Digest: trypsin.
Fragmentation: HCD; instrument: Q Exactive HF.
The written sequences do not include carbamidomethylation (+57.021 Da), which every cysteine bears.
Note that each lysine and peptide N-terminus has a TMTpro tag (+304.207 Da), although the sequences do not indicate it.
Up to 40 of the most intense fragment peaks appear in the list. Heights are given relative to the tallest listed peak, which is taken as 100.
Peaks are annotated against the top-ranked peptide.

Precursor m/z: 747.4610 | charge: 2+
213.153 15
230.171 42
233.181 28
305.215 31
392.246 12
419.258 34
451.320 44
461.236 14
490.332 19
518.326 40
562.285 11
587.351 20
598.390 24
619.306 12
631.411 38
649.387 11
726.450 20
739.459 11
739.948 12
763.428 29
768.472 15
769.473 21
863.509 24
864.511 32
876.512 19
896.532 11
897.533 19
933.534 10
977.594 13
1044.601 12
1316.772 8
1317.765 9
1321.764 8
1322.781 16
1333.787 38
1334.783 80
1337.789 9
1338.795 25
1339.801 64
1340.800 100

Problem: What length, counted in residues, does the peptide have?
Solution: The peptide is 7 residues long.

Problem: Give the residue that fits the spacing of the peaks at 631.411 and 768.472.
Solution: For a gap of 137.061, the match is histidine (H), with residue mass 137.059.

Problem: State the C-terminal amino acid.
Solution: K, that is, lysine.

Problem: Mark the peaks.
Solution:
  451.320 y1 +K
  598.390 y2 +F
  726.450 y3 +Q
  863.509 y4 +H
  419.258 b1 +N
  518.326 b2 +V
  631.411 b3 +I
  768.472 b4 +H
  896.532 b5 +Q
  490.332 a2
  305.215 cleaved tag

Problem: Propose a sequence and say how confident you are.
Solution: NVIHQFK, probability 99%

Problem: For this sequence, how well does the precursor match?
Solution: Since the calculated m/z is 747.4578, the error works out to +4.2 ppm.

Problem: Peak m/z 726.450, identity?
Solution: m/z 726.450 = y3; the last 3 residues (QFK), charge 1+.